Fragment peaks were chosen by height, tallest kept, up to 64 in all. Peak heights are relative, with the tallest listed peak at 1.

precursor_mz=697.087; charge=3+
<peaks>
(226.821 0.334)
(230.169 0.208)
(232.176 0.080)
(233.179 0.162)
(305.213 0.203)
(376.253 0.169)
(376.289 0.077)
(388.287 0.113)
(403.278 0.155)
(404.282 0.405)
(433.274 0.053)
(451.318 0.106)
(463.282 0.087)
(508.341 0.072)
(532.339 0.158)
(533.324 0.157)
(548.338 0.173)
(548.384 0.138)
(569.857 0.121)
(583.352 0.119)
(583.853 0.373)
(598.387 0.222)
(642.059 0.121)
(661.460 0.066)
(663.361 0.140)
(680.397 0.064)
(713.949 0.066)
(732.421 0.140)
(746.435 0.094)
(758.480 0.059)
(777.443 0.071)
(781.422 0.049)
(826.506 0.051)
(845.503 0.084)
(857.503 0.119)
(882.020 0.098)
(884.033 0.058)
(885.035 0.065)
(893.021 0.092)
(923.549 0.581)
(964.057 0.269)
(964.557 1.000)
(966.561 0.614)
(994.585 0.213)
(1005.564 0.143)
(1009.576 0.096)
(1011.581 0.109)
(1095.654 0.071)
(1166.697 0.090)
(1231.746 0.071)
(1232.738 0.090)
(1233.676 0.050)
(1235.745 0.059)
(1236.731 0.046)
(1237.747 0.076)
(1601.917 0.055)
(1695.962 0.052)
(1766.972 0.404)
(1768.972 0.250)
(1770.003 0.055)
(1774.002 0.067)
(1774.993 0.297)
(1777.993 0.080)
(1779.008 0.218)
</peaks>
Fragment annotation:
y2+	598.39
y5+	923.55
y6+	994.59
y7++	713.95
y10++	857.50
b1+	376.25
b2+	463.28
b4+	663.36
b5+	1095.65
b5++	548.34
b6+	1166.70
b6++	583.85
b9++	746.44
intact tag	305.21
Rank 1: [+304.2071]-ASAEK[+304.2071]APEVK[+304.2071]F
Assignment confidence: 99%
Modifications: a TMTpro tag on the N-terminus, a TMTpro tag on K5 and a TMTpro tag on K10
Molecular formula: C77[13C]21H160N16[15N]6O26
Cleavages seen: 6 of 10
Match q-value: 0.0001
Source protein: Probable lipoprotein (lemA, Q6MNN7)
Precursor neutral mass: 2088.239 Da
Order not fixed by the main ion series: A3-E4, P7-V9, K10-F11

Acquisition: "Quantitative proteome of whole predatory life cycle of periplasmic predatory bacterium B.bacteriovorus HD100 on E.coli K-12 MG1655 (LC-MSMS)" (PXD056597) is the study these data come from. The sample analysed here came from Bdellovibrio bacteriovorus HD100. Sample conditions: strain: HD100 and K-12 MG1655; material: cell pellet; genotype: wild type; medium: Ca/HEPES buffer. Proteins were digested with trypsin. Mass spectrometer: Orbitrap Fusion Lumos.